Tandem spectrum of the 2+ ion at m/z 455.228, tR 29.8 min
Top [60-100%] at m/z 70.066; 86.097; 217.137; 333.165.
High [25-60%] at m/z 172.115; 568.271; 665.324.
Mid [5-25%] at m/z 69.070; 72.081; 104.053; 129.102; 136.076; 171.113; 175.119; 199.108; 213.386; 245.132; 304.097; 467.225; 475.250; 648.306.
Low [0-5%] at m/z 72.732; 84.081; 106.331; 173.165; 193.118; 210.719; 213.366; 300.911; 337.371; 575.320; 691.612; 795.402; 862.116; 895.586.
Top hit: MLPTYER 95%
Formula: C40H64N10O12S; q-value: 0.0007
Ion assignments: 175.119: y1 +R, 467.225: y3 +YE, 568.271: y4 +T, 665.324: y5 +P, 333.165: y5 2+, 245.132: b2 +ML, 217.137: a2, 171.113: internal PT-CO, 199.108: internal PT, 475.250: internal LPTY, 70.066: imm(P), 86.097: imm(L/I), 104.053: imm(M), 136.076: imm(Y)

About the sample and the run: Sampled organism(s): Maribacter sp. MAR_2009_72. Cells pelleted, bead-beating lysis, short SDS-PAGE run, in-gel trypsin digestion, C18 desalting; EASY-nLC 1200 with self-packed C18 column, 85 min gradient, Q Exactive HF data-dependent top 15 acquisition, label-free quantification. Recorded for this sample: strain: MAR_2009_72 (DSM 29384); material: cells; medium: HaHa_100V with 0.3 g/L casamino acids; treatment: galactose; dose: 2 g/L; time: harvest at OD600 0.25. Protease: trypsin. Tandem mass spectra were obtained on Q Exactive HF by means of HCD fragmentation.